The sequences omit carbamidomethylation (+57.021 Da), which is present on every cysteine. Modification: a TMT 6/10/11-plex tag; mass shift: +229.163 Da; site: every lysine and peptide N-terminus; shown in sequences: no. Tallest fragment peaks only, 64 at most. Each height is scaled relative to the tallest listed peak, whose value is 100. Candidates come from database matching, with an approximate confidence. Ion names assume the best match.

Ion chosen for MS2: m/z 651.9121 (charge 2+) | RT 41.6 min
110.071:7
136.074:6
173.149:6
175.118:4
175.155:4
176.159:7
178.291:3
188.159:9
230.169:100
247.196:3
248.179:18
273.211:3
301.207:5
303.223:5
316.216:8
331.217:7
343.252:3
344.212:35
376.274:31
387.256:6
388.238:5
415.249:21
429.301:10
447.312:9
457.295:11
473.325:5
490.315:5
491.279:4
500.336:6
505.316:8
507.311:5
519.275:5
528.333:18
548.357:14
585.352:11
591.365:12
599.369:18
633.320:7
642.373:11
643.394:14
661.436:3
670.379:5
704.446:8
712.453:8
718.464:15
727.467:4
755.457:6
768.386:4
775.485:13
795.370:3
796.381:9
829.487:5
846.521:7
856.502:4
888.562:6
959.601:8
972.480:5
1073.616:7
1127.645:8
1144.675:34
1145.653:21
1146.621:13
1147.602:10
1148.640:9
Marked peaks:
ion	m/z
y(1) +K	376.27
y(2) +N	490.32
y(3) +T	591.37
y(4) +I	704.45
y(5) +A	775.49
y(6) +I	888.56
y(7) +A	959.60
b(1) +N	344.21
b(2) +A	415.25
b(3) +I	528.33
b(4) +A	599.37
b(5) +I	712.45
a(1)	316.22
a(2)	387.26
a(3)	500.34
parent-NH3++	643.39
cleaved tag	230.17
Suggested sequence: NAIAITNK [0.99]
Monoisotopic mass: 1301.8073 Da
Bond coverage: 7 of 7
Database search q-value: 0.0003

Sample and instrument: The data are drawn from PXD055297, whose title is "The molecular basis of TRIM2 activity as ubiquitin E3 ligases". Species listed for the study: Homo sapiens and Mus musculus. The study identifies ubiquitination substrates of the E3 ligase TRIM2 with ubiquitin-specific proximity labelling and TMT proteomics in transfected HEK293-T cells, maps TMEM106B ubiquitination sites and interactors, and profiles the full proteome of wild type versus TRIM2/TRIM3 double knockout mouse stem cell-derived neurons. Sample conditions: method: TMT isobaric labelling, high pH reversed-phase fractionation, nanoLC-MS/MS DDA; fraction: fraction 3. Peptides were generated by digestion with trypsin. Dissociation method: HCD.